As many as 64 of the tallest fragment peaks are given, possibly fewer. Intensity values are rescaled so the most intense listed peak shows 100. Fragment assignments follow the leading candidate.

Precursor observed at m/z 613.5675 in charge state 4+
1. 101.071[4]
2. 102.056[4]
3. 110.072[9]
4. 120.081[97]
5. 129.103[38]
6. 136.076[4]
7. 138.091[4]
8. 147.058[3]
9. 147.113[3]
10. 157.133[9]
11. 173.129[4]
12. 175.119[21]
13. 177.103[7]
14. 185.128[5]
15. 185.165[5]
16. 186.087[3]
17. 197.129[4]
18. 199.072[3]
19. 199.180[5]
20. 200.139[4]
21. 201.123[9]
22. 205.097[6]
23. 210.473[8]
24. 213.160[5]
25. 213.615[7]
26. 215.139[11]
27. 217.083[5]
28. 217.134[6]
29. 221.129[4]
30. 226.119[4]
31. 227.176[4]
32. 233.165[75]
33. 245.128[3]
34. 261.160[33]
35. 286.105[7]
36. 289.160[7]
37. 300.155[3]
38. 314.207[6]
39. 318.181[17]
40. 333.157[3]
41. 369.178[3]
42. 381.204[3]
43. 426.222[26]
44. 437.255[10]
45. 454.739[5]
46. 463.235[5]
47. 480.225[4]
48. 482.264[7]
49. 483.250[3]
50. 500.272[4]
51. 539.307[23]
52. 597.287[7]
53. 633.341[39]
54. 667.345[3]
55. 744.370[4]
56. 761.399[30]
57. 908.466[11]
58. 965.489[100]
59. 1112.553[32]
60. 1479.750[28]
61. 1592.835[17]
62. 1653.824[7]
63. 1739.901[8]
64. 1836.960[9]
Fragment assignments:
175.12 → y1
289.16 → y2
426.22 → y3
213.62 → y3++
539.31 → y4
1479.75 → y11
1592.84 → y12
1739.90 → y13
1836.96 → y14
597.29 → b5-H2O
102.06 → a1
215.14 → a2
110.07 → imm(H)
120.08 → imm(F)
First choice: ELKDEPFIFFREDFVLHNR - very likely, 90%
Modified residues: none; Monoisotopic mass: 2450.2383 Da; Error: +1.1 ppm; Backbone bonds with an ion: 8 of 18; From protein: Uncharacterized HTH-type transcriptional regulator YwbI (ywbI, P39592); Species: Bacillus subtilis; Order not shown by the fragments: E1-E5, F9-V15

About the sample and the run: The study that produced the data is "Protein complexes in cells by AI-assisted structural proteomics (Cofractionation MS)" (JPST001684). The analysed material came from Bacillus subtilis subsp. subtilis str. 168. Conditions of this sample: strain: 168. Digestion was done with trypsin. Measurements were performed with Q Exactive as the instrument.